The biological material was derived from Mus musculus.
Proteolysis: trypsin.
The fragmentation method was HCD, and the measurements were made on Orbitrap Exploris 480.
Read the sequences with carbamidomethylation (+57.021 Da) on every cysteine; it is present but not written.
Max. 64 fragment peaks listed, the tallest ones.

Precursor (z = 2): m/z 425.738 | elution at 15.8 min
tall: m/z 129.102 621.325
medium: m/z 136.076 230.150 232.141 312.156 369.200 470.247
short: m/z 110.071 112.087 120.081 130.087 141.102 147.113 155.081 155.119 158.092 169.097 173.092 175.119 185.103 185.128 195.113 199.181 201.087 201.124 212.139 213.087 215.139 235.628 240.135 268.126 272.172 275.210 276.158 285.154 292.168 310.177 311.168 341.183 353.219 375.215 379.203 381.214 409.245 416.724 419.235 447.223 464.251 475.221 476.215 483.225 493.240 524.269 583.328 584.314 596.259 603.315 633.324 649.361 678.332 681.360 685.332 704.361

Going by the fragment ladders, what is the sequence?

A precursor at m/z 425.738 with charge 2+ means a neutral mass of 849.461 Da.

For the y series, read from the C-terminus and start from water plus a proton (19.018):
y1 147.113: +128.095 = K
y2 310.177: +163.064 = Y
y3 409.245: +99.068 = V
y4 524.269: +115.024 = D
y5 621.325: +97.056 = P
Spacing between the final y ion and MH+: 229.14 = possibly K + T (order not shown)

b-ion ladder, read starting at the N-terminus, from a single proton (1.007):
b2 230.150: +229.143 = possibly K + T (order not shown)
b(n) 704.361: +474.211 = an unassigned stretch
Whole peptide (MH+, less water) minus the last b ion: 128.10 = K

Putting the steps together: (229.143 Da)PDVYK. This is not a full sequence.

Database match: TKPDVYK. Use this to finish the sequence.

229.143 Da is TK, whose residues add up to 229.143.
Peptide mass: 849.460 Da (calculated).

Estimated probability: 99%
Explained peaks:
y1-H2O	129.102
y5	621.325
int PDV	312.156
imm(Y)	136.076
b2	230.150
y2	310.177
y1	147.113
y2-H2O	292.168
y3	409.245
b2-H2O	212.139
int PDVY	475.221
y6++	375.215
y4	524.269
y1-NH3	130.087
int KPD	341.183
y5++	311.168
b6	704.361
y5-H2O	603.315